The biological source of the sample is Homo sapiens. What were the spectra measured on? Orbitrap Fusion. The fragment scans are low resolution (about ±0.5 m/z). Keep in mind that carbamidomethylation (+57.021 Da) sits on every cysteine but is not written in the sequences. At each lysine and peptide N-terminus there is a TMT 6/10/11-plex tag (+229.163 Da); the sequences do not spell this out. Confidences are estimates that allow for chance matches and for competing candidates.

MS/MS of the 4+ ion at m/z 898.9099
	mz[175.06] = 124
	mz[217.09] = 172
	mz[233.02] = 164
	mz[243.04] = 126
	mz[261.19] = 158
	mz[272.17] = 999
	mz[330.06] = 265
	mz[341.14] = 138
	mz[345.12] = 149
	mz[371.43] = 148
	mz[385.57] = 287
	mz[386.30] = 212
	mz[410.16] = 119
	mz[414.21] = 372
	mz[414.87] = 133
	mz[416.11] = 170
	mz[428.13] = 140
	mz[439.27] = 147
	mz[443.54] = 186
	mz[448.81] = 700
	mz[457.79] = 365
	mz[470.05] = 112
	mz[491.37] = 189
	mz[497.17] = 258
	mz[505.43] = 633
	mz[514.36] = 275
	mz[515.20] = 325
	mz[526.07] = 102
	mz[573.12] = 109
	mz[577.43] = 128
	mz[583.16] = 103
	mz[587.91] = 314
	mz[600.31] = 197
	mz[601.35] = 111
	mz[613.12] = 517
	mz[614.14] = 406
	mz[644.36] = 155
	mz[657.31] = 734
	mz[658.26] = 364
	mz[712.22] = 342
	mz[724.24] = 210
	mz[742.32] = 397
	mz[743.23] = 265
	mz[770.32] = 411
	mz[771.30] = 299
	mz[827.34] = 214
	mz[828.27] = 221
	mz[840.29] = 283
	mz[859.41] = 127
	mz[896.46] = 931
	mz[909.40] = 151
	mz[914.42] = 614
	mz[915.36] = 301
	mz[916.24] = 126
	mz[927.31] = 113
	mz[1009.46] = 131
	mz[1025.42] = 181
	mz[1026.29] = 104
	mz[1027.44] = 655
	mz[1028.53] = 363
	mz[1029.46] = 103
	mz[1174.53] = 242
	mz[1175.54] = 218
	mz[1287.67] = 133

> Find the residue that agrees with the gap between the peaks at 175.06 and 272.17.
Gap: 97.11 | Match: proline (P) | Residue mass: 97.05

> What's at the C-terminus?
Arginine, i.e. R.

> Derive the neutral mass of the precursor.
That works out to 3591.610 Da: (m/z − 1.00728) × 4.

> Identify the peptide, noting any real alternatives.
  DAPSGIGSIFLSASELEDGSEEM[Oxidation]GQGAVSSS[Phospho]PR, 0.95

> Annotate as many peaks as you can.
y1 (175.06), y2 (272.17), y3-98 (341.14), b1 (345.12), b7^2+ (414.21), b2 (416.11), y4-98 (428.13), b8^2+ (457.79), b9^2+ (514.36), y5-98 (515.20), y4 (526.07), b10^2+ (587.91), b4 (600.31), y5 (613.12), b5 (657.31), b5 13C (658.26), y6 (712.22), y8-98 (742.32), b6 (770.32), b7 (827.34), y8 (840.29), b8 (914.42), b8 13C (915.36), y10-98 (927.31), b9-18 (1009.46), y10 (1025.42), y10 13C (1026.29), b9 (1027.44), b9 13C (1028.53), b10 (1174.53), b10 13C (1175.54), b11 (1287.67)